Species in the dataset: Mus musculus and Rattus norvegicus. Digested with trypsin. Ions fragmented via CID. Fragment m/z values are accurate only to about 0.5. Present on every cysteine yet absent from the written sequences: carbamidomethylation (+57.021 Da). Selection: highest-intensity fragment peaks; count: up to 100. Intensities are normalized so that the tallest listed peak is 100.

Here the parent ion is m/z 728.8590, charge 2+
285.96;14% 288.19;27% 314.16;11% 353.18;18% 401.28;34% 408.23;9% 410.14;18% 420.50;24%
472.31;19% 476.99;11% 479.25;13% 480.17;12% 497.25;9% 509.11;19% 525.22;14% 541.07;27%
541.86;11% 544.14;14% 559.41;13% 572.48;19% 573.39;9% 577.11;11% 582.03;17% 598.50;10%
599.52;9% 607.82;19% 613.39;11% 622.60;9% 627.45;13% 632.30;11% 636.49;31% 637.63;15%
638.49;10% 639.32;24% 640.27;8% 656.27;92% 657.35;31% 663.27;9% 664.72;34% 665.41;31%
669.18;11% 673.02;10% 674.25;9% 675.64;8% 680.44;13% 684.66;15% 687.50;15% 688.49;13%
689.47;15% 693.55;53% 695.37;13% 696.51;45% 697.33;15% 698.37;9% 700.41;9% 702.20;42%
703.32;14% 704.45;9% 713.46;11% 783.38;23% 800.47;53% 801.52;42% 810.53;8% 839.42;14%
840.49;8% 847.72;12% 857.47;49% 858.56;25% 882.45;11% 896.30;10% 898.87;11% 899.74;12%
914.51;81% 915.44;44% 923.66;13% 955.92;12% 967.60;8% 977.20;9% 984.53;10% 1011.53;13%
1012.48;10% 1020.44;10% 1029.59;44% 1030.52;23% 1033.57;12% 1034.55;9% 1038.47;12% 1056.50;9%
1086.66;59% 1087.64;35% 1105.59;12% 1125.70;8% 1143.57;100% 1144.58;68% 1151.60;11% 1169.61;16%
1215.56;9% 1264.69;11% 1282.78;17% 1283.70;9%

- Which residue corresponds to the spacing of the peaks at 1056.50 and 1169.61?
  That is a gap of 113.11, so it matches leucine or isoleucine (L/I) (residue mass 113.08).

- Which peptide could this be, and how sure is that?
  1) AGGGAGGS[Formyl]GGSGPSAILR: very likely, 90%

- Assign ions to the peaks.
  288.19 y2, 314.16 b5, 353.18 b6-H2O, 401.28 y3, 410.14 b7-H2O, 472.31 y4, 525.22 b8-H2O, 559.41 y5, 572.48 y13++, 607.82 y14++, 636.49 y15++, 639.32 b10-H2O or y6-NH3, 656.27 y6, 664.72 y16++, 693.55 y17++, 713.46 y7, 783.38 b12-H2O or y8-NH3, 800.47 y8, 857.47 y9, 858.56 y9 M+1, 914.51 y10, 915.44 y10 M+1, 1011.53 y11-H2O, 1029.59 y11, 1030.52 y11 M+1, 1038.47 b15-H2O, 1056.50 b15, 1086.66 y12, 1087.64 y12 M+1, 1143.57 y13, 1144.58 y13 M+1, 1169.61 b16

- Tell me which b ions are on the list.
  b5, b15 and b16.

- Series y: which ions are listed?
  y2, y3, y4, y5, y6, y7, y8, y9, y10, y11, y12, y13, y14, y15, y16 and y17.

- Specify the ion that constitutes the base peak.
  m/z 1143.57 corresponds to y13, i.e. the last 13 residues (GGSGGSGPSAILR), charge 1+.